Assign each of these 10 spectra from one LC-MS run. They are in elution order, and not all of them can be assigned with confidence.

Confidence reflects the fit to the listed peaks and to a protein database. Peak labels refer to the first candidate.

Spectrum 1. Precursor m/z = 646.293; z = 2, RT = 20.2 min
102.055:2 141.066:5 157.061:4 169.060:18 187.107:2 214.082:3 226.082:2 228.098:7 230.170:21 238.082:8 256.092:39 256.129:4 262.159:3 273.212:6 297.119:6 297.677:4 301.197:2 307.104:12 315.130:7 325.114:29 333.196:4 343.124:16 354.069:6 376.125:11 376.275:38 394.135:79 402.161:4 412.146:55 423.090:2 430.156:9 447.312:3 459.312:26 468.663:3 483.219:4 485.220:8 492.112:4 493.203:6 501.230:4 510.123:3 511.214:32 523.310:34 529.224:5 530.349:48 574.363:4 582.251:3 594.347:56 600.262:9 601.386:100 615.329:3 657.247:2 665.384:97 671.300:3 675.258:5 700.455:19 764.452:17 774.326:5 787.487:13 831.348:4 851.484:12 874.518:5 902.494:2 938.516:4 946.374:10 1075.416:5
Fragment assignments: 376.275: y(1)+ | 523.310: y(2)+ | 594.347: y(3)+ | 665.384: y(4)+ | 764.452: y(5)+ | 851.484: y(6)+ | 938.516: y(7)+ | 354.069: b(3)+ | 459.312: y(2)-CH4SO+ | 530.349: y(3)-CH4SO+ | 601.386: y(4)-CH4SO+ | 700.455: y(5)-CH4SO+ | 787.487: y(6)-CH4SO+ | 874.518: y(7)-CH4SO+ | 169.060: b(2)-H2O+ | 256.092: b(3)-H3PO4+ | 343.124: b(4)-H3PO4+ | 423.090: b(4)-H2O+ | 430.156: b(5)-H3PO4+ | 510.123: b(5)-H2O+ | 529.224: b(6)-H3PO4+ | 600.262: b(7)-H3PO4+ | 671.300: b(8)-H3PO4+ | 102.055: a(1)+ | 230.170: cleaved tag
First choice: (ac)-SGS(ph)SSVAAM(ox)K(tmt)
Match confidence: uncertain
Competing matches: (ac)-S(ph)GSSSVAAM(ox)K(tmt) (uncertain)
The fragments leave the site open.

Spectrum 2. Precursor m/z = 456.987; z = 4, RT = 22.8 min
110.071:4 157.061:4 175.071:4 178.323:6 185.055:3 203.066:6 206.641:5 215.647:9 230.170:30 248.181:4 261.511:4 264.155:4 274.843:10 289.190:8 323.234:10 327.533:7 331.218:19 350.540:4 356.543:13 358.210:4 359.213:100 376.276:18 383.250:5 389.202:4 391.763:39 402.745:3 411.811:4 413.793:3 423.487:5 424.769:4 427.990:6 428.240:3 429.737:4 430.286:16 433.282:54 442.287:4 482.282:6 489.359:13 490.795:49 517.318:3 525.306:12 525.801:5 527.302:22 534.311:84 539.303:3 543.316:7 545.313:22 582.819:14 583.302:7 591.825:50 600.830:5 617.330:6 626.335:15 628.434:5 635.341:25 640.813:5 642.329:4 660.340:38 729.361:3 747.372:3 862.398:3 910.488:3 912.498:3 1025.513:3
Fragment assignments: 376.276: y(1)+ | 489.359: y(2)+ | 323.234: y(3)++ | 391.763: y(4)++ | 261.511: y(4)+++ | 583.302: y(7)++ | 389.202: y(7)+++ | 640.813: y(8)++ | 359.213: b(1)+ | 545.313: b(3)+ | 660.340: b(4)+ | 747.372: b(5)+ | 862.398: b(6)+ | 628.434: y(3)-NH3+ | 383.250: y(4)-NH3++ | 433.282: y(5)-H3PO4++ | 490.795: y(6)-H3PO4++ | 534.311: y(7)-H3PO4++ | 591.825: y(8)-H3PO4++ | 635.341: y(9)-H3PO4++ | 527.302: b(3)-H2O+ | 642.329: b(4)-H2O+ | 729.361: b(5)-H2O+ | 331.218: a(1)+ | 430.286: a(2)+ | 517.318: a(3)+ | 175.071: SD-CO internal | 185.055: SD-H2O internal | 203.066: SD internal | 110.071: Imm-H | 230.170: cleaved tag
First choice: (tmt)-EVSDSDT(ph)HRIK(tmt)
Match confidence: secure
Competing matches: none found

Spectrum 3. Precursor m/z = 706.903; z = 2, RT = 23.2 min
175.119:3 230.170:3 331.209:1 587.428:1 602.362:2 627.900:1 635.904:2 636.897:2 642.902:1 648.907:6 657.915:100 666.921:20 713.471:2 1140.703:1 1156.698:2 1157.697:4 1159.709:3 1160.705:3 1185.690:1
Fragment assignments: 175.119: y(1)+ | 331.209: y(3)+ | 602.362: y(6)+ | 587.428: b(1)+ | 713.471: b(3)-H3PO4+ | 1140.703: b(8)-H3PO4+ | 657.915: precursor-H3PO4++ | 230.170: cleaved tag
First choice: (tmt)-K(tmt)GS(ph)TAVGVR
Match confidence: secure
Competing matches: none found

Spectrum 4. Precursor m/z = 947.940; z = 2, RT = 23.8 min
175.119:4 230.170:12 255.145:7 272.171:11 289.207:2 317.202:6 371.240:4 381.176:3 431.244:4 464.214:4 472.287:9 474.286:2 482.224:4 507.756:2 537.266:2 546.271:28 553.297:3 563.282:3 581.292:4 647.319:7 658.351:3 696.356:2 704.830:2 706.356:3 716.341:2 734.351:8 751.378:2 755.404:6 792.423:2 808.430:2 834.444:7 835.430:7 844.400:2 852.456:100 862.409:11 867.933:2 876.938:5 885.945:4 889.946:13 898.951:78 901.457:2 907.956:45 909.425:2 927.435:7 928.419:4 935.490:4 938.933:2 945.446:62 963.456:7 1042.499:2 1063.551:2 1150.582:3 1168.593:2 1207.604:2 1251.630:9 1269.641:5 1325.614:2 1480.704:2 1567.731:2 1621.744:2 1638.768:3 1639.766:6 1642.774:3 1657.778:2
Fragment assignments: 175.119: y(1)+ | 272.171: y(2)+ | 371.240: y(3)+ | 472.287: y(4)+ | 658.351: y(6)+ | 755.404: y(7)+ | 852.456: y(8)+ | 317.202: b(1)+ | 431.244: b(2)+ | 546.271: b(3)+ | 647.319: b(4)+ | 734.351: b(5)+ | 862.409: b(6)+ | 255.145: y(2)-NH3+ | 834.444: y(8)-H2O+ | 835.430: y(8)-NH3+ | 935.490: y(9)-H3PO4+ | 1063.551: y(10)-H3PO4+ | 1150.582: y(11)-H3PO4+ | 1251.630: y(12)-H3PO4+ | 1480.704: y(14)-H3PO4+ | 716.341: b(5)-H2O+ | 844.400: b(6)-H2O+ | 945.446: b(7)-H3PO4+ | 1042.499: b(8)-H3PO4+ | 1325.614: b(11)-H3PO4+ | 289.207: a(1)+ | 706.356: a(5)+ | 898.951: precursor-H3PO4++ | 938.933: precursor-H2O++ | 381.176: PPGE internal | 482.224: PPGET internal | 581.292: PPGETV internal | 230.170: cleaved tag
First choice: (tmt)-SNDTSQT(ph)PPGETVPR
Match confidence: secure
Competing matches: none found

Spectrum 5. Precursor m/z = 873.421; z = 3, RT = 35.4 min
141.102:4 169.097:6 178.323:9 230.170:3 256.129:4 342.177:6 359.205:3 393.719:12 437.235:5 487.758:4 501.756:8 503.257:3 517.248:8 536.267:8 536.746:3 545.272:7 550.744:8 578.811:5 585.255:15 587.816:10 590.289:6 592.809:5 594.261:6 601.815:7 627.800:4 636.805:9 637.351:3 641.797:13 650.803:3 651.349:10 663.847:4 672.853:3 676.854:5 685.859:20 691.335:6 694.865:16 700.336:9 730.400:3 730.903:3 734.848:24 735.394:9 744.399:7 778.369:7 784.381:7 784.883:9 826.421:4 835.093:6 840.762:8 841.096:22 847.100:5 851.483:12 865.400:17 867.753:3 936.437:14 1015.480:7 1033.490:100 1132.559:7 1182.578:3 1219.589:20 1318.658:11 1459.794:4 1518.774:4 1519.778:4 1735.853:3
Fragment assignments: 359.205: y(3)+ | 503.257: y(5)+ | 590.289: y(6)+ | 691.335: y(7)+ | 778.369: y(8)+ | 865.400: y(9)+ | 936.437: y(10)+ | 1033.490: y(11)+ | 517.248: y(11)++ | 1132.559: y(12)+ | 1219.589: y(13)+ | 1318.658: y(14)+ | 1518.774: y(16)+ | 550.744: b(7)++ | 594.261: b(8)++ | 650.803: b(9)++ | 700.336: b(10)++ | 342.177: y(3)-NH3+ | 1015.480: y(11)-H2O+ | 393.719: b(5)-H3PO4++ | 437.235: b(6)-H3PO4++ | 501.756: b(7)-H3PO4++ | 545.272: b(8)-H3PO4++ | 585.255: b(8)-H2O++ | 601.815: b(9)-H3PO4++ | 641.797: b(9)-H2O++ | 651.349: b(10)-H3PO4++ | 694.865: b(11)-H3PO4++ | 734.848: b(11)-H2O++ | 744.399: b(12)-H3PO4++ | 784.381: b(12)-H2O++ | 1735.853: b(14)-H2O+ | 840.762: precursor-H3PO4+++ | 867.753: precursor-NH3+++ | 141.102: PA-CO internal | 169.097: PA internal | 256.129: PAS internal | 230.170: cleaved tag | 784.883: b(12)-H2O++ 13C | 841.096: precursor-H3PO4+++ 13C | 1519.778: y(16)+ 13C
First choice: (tmt)-ETRTS(ph)SESIVSVPASSTSGSPSR
Match confidence: uncertain
Competing matches: (tmt)-ETRT(ph)SSESIVSVPASSTSGSPSR (outside chance); (tmt)-ET(ph)RTSSESIVSVPASSTSGSPSR (outside chance); (tmt)-ETRTSS(ph)ESIVSVPASSTSGSPSR (outside chance)
The fragments leave the site open.

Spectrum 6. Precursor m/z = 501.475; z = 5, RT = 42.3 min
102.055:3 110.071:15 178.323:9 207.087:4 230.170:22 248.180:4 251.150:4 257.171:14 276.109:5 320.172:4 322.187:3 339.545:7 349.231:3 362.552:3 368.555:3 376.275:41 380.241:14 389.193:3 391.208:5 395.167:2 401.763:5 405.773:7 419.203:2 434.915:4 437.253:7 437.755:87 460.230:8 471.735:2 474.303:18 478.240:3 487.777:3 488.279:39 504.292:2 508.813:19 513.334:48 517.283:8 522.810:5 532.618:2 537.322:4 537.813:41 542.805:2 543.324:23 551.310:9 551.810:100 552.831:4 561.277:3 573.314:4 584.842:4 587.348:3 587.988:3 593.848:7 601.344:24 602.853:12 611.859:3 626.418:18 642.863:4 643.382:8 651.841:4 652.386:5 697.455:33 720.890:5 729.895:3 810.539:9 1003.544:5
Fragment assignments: 376.275: y(1)+ | 513.334: y(2)+ | 257.171: y(2)++ | 626.418: y(3)+ | 697.455: y(4)+ | 349.231: y(4)++ | 810.539: y(5)+ | 405.773: y(5)++ | 474.303: y(6)++ | 651.841: y(9)++ | 380.241: b(3)++ | 437.755: b(4)++ | 1003.544: b(5)+ | 551.810: b(6)++ | 601.344: b(7)++ | 508.813: y(7)-H2O++ | 602.853: y(9)-H3PO4++ | 652.386: y(10)-H3PO4++ | 542.805: b(6)-H2O++ | 642.863: b(8)-H3PO4++ | 729.895: b(10)-H3PO4++ | 251.150: HL internal | 322.187: HLA internal | 102.055: Imm-E | 110.071: Imm-H | 230.170: cleaved tag
First choice: (tmt)-K(tmt)GDDEVVT(ph)SSHLAIHK(tmt)
Match confidence: uncertain
Competing matches: (tmt)-K(tmt)GDDEVVTSS(ph)HLAIHK(tmt) (outside chance); (tmt)-K(tmt)GDDEVVTS(ph)SHLAIHK(tmt) (outside chance)
The fragments leave the site open.

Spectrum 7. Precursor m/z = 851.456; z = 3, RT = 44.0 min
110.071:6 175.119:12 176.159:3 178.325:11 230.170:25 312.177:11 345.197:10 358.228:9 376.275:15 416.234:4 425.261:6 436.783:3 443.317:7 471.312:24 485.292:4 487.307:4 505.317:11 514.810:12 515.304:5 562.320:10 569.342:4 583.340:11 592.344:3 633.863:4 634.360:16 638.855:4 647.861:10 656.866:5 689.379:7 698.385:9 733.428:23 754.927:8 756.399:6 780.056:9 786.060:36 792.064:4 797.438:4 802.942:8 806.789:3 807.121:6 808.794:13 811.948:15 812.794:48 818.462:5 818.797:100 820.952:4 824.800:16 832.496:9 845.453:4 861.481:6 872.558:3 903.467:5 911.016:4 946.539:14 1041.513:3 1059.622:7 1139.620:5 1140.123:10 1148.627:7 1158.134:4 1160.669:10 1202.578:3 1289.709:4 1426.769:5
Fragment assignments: 376.275: y(1)+ | 505.317: y(2)+ | 634.360: y(3)+ | 733.428: y(4)+ | 832.496: y(5)+ | 946.539: y(6)+ | 1059.622: y(7)+ | 1160.669: y(8)+ | 1289.709: y(9)+ | 1426.769: y(10)+ | 345.197: b(1)+ | 416.234: b(2)+ | 515.304: b(3)+ | 872.558: b(4)+ | 436.783: b(4)++ | 514.810: b(6)-H3PO4++ | 583.340: b(7)-H3PO4++ | 647.861: b(8)-H3PO4++ | 698.385: b(9)-H3PO4++ | 754.927: b(10)-H3PO4++ | 811.948: b(11)-H3PO4++ | 861.481: b(12)-H3PO4++ | 911.016: b(13)-H3PO4++ | 487.307: a(3)+ | 818.797: precursor-H3PO4+++ | 845.453: precursor-H2O+++ | 110.071: Imm-H | 230.170: cleaved tag
First choice: (tmt)-DAVK(tmt)SS(ph)HETLNVVEEK(tmt)
Match confidence: uncertain
Competing matches: (tmt)-DAVK(tmt)S(ph)SHETLNVVEEK(tmt) (uncertain)
The fragments leave the site open.

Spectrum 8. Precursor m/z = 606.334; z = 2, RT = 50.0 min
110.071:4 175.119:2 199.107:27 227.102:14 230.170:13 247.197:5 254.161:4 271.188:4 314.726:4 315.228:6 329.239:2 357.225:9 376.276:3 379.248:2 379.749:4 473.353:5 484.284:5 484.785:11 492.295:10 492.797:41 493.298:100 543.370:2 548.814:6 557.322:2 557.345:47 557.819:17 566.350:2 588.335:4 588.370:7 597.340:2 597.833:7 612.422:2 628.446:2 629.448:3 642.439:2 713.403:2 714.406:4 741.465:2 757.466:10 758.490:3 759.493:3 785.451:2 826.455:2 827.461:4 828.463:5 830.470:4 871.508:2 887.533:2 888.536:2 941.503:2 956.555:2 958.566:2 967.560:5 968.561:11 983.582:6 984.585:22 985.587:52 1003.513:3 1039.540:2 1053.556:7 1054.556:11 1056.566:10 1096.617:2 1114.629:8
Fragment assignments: 175.119: y(1)+ | 329.239: b(1)+ | 543.370: b(3)+ | 642.439: b(4)+ | 757.466: b(5)+ | 357.225: y(3)-H3PO4+ | 785.451: y(7)-H3PO4+ | 557.345: precursor-H3PO4++ | 230.170: cleaved tag
First choice: (tmt)-VTLVDVT(ph)R
Match confidence: probable
Competing matches: none found

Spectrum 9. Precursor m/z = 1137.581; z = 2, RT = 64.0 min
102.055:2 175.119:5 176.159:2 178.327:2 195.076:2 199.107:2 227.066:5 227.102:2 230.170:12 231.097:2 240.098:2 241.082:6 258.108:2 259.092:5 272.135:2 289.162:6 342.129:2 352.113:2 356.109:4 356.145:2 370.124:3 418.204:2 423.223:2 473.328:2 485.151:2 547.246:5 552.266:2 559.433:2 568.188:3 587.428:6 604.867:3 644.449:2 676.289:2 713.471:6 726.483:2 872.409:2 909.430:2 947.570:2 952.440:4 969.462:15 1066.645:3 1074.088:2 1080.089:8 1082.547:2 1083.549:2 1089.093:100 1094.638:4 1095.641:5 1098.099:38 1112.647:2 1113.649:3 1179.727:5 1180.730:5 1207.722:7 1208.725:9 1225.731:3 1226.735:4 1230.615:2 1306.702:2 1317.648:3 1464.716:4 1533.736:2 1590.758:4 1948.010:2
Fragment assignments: 175.119: y(1)+ | 289.162: y(2)+ | 418.204: y(3)+ | 547.246: y(4)+ | 676.289: y(5)+ | 872.409: y(7)+ | 969.462: y(8)+ | 1082.547: y(9)+ | 587.428: b(1)+ | 644.449: b(2)+ | 272.135: y(2)-NH3+ | 952.440: y(8)-NH3+ | 713.471: b(3)-H3PO4+ | 947.570: b(5)-H3PO4+ | 1094.638: b(6)-H3PO4+ | 1207.722: b(7)-H3PO4+ | 559.433: a(1)+ | 423.223: PPVE internal | 552.266: PPVEE internal | 102.055: Imm-E | 230.170: cleaved tag | 1083.549: y(9)+ 13C | 1095.641: b(6)-H3PO4+ 13C | 1208.725: b(7)-H3PO4+ 13C
First choice: (tmt)-K(tmt)GS(ph)FSFLPPVEEENR
Match confidence: favoured
Competing matches: (tmt)-K(tmt)GSFS(ph)FLPPVEEENR (outside chance)
The fragments leave the site open.

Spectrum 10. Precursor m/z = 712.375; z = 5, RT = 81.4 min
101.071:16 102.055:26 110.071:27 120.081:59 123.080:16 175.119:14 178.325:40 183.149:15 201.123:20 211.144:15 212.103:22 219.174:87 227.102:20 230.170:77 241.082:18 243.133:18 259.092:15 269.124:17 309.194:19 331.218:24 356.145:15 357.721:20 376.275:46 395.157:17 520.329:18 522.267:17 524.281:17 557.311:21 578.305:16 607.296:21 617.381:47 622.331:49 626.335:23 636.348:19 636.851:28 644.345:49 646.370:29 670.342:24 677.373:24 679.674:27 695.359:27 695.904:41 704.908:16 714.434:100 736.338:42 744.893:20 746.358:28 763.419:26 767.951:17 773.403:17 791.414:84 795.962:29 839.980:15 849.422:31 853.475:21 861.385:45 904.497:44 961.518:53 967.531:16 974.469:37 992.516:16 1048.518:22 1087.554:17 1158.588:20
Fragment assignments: 376.275: y(1)+ | 520.329: y(3)+ | 617.381: y(4)+ | 309.194: y(4)++ | 714.434: y(5)+ | 357.721: y(5)++ | 695.359: y(11)++ | 744.893: y(12)++ | 331.218: b(1)+ | 557.311: b(3)+ | 644.345: b(4)+ | 791.414: b(5)+ | 904.497: b(6)+ | 961.518: b(7)+ | 646.370: y(11)-H3PO4++ | 695.904: y(12)-H3PO4++ | 795.962: y(14)-H3PO4++ | 853.475: y(15)-H3PO4++ | 967.531: y(17)-H3PO4++ | 626.335: b(4)-H2O+ | 773.403: b(5)-H2O+ | 763.419: a(5)+ | 201.123: SL internal | 212.103: PN internal | 227.102: PE internal | 269.124: GPN internal | 102.055: Imm-E | 120.081: Imm-F | 230.170: cleaved tag
First choice: (tmt)-TPESFLGPNAALVDLDSLVSRPGPT(ph)PPGSK(tmt)
Match confidence: probable
Competing matches: (tmt)-TPESFLGPNAALVDLDSLVS(ph)RPGPTPPGSK(tmt) (outside chance)
The fragments leave the site open.
Further peaks fit a co-eluting peptide: (tmt)-DLM(ox)ELQALIDSHFEAR, 3+, precursor 711.70. Ions: 175.119: y(1)+ | 522.267: y(4)+ | 746.358: y(6)+ | 861.385: y(7)+ | 974.469: y(8)+ | 1087.554: y(9)+ | 1158.588: y(10)+

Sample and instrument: Organism: Mus musculus. Peptides were generated by digestion with trypsin. The data come from Orbitrap Fusion Lumos.